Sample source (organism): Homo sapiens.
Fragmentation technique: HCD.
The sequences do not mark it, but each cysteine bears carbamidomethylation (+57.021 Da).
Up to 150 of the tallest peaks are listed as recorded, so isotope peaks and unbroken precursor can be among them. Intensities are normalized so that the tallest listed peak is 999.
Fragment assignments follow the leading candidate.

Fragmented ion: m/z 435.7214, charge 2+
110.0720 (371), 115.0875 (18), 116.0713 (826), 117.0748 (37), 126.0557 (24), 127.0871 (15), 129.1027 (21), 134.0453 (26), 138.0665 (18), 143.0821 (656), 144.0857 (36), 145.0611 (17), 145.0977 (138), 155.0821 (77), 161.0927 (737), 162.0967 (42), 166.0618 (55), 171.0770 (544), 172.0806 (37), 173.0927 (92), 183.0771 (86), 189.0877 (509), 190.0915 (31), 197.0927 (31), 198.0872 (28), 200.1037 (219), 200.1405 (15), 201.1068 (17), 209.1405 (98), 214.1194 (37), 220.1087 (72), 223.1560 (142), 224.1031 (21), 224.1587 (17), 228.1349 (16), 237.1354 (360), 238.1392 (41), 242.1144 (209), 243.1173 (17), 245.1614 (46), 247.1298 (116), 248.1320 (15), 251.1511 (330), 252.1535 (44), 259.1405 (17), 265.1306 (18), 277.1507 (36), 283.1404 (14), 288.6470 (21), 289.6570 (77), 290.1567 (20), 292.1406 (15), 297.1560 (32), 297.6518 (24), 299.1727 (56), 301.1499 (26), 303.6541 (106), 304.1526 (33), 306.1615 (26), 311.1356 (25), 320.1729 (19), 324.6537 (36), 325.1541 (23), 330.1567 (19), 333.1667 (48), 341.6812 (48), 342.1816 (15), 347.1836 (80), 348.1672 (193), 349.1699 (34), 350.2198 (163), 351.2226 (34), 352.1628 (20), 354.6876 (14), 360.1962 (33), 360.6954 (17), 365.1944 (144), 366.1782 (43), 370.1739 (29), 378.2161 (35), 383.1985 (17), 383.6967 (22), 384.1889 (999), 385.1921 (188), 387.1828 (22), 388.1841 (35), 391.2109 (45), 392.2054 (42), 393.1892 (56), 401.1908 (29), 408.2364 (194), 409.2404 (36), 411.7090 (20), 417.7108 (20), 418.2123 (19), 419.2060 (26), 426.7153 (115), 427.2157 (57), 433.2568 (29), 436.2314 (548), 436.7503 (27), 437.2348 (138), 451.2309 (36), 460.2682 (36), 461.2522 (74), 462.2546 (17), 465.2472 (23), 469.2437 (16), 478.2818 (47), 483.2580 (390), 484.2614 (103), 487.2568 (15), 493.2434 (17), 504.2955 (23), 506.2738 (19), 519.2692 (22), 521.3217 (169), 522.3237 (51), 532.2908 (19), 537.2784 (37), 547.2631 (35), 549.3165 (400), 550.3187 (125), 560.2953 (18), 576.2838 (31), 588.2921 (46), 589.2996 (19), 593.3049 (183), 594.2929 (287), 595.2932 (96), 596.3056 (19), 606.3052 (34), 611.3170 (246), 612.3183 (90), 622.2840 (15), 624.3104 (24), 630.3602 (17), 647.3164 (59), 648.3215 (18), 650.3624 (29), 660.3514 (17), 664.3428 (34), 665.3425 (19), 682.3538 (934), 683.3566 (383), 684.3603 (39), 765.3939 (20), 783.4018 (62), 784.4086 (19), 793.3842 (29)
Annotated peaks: 134.0453 = y(1)+, 247.1298 = y(2)+, 384.1889 = y(3)+, 483.2580 = y(4)+, 611.3170 = y(5)+, 306.1615 = y(5)++, 682.3538 = y(6)+, 341.6812 = y(6)++, 783.4018 = y(7)+, 392.2054 = y(7)++, 189.0877 = b(2)+, 388.1841 = b(4)+, 487.2568 = b(5)+, 624.3104 = b(6)+, 366.1782 = y(3)-H2O+, 465.2472 = y(4)-H2O+, 593.3049 = y(5)-H2O+, 594.2929 = y(5)-NH3+, 297.1560 = y(5)-H2O++, 297.6518 = y(5)-NH3++, 664.3428 = y(6)-H2O+, 333.1667 = y(6)-NH3++, 765.3939 = y(7)-H2O+, 383.1985 = y(7)-H2O++, 171.0770 = b(2)-H2O+, 242.1144 = b(3)-H2O+, 370.1739 = b(4)-H2O+, 469.2437 = b(5)-H2O+, 606.3052 = b(6)-H2O+, 303.6541 = b(6)-H2O++, 360.1962 = b(7)-H2O++, 161.0927 = a(2)+, 426.7153 = prec-H2O++, 145.0977 = int. TA-CO, 155.0821 = int. TA-H2O, 173.0927 = int. TA, 200.1037 = int. AQ, 200.1405 = int. QV-CO, 209.1405 = int. VH-CO, 223.1560 = int. HL-CO, 228.1349 = int. QV, 237.1354 = int. VH, 251.1511 = int. HL, 283.1404 = int. TAQ-H2O, 299.1727 = int. AQV, 301.1499 = int. TAQ, 350.2198 = int. VHL, 365.1944 = int. QVH, 436.2314 = int. AQVH, 478.2818 = int. QVHL, 110.0720 = imm(H), 162.0967 = a(2)+ M+1, 172.0806 = b(2)-H2O+ M+1, 190.0915 = b(2)+ M+1, 201.1068 = int. AQ M+1, 224.1587 = int. HL-CO M+1, 238.1392 = int. VH M+1, 243.1173 = b(3)-H2O+ M+1, 248.1320 = y(2)+ M+1, 252.1535 = int. HL M+1, 304.1526 = b(6)-H2O++ M+1, 342.1816 = y(6)++ M+1, 351.2226 = int. VHL M+1, 360.6954 = b(7)-H2O++ M+1, 385.1921 = y(3)+ M+1, 427.2157 = prec-H2O++ M+1, 437.2348 = int. AQVH M+1, 484.2614 = y(4)+ M+1, 595.2932 = y(5)-NH3+ M+1, 612.3183 = y(5)+ M+1, 665.3425 = y(6)-H2O+ M+1, 683.3566 = y(6)+ M+1, 684.3603 = y(6)+ M+2, 784.4086 = y(7)+ M+1
Rank 1: STAQVHLD
Est. probability: 0.99
Lower-ranked matches: none
Formula: C36H59N11O14 | Theoretical neutral mass: 869.4243 Da | Explained intensity: 69% | Backbone bonds with an ion: 7 of 7 | Neutral mass: 869.428 Da | Residues whose order the peaks leave open: none